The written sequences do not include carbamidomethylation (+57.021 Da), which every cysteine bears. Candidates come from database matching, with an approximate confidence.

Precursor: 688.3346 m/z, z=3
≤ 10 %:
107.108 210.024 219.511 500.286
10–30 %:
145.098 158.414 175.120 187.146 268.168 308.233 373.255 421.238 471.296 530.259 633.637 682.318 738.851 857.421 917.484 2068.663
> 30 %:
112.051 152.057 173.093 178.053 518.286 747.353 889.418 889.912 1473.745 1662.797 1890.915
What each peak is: 145.098: a2, 173.093: b2, 175.120: y1, 268.168: b3-H2O, 857.421: y16-CH4SO²⁺, 889.418: y16²⁺, 889.912: y16²⁺ isotope, 917.484: y8, 1662.797: y15, 1890.915: y17
Hits:
  ATIDGLENMNSPEM[Oxidation]VAAKR (0.85)
PTMs: oxidation on M14
Elemental formula: C84H143N25O31S2
Theoretical neutral mass: 2061.9823 Da
Precursor mass error: -0.2 ppm
Explained intensity: 45%
Bond coverage: 5 of 18
Taxon: Escherichia coli
Measured neutral mass: 2061.982 Da

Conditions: Taxonomy: Escherichia coli. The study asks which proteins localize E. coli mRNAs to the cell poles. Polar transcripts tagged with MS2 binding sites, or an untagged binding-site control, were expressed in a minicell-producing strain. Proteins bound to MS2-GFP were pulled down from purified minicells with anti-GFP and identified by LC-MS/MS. Conditions of this sample: strain: chi1488 (minicell-producing); material: minicells (cell poles); extract: anti-GFP pull-down of MS2-GFP-bound RNA, on-bead tryptic digest. Protease for the digest: trypsin. Instrument: Q Exactive Plus. Fragments with a clear isotope pattern were recalculated as singly charged ions.